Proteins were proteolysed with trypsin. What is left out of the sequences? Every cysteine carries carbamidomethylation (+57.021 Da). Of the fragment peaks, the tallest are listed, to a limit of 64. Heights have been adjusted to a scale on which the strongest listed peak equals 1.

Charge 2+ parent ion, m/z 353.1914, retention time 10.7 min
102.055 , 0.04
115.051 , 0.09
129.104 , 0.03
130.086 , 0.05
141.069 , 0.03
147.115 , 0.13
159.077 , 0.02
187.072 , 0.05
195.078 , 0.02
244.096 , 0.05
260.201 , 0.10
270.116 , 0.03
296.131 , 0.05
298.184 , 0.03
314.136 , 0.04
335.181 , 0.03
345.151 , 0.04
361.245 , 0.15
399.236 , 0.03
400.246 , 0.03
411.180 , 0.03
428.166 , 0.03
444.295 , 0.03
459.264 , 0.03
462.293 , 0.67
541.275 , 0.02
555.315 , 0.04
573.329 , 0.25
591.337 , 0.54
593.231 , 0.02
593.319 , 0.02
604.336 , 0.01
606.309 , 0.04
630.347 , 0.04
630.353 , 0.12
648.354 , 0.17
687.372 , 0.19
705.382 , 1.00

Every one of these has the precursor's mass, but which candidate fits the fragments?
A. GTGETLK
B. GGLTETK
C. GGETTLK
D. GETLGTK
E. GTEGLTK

The peptide is GGETTLK (C). b and y ions matched: 5 for A, 4 for B, 8 for C, 3 for D and 4 for E.

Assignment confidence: 0.99
Ion assignments: Imm-E (102.06), b(2) (115.05), y(1)-H2O (129.10), y(1)-NH3 (130.09), y(1) (147.12), internal GE-CO (159.08), internal GE (187.07), b(3) (244.10), y(2) (260.20), y(3) (361.25), y(4) (462.29), y(5)-H2O (573.33), y(5) (591.34), y(6)-H2O (630.35), y(6) (648.35), precursor (705.38)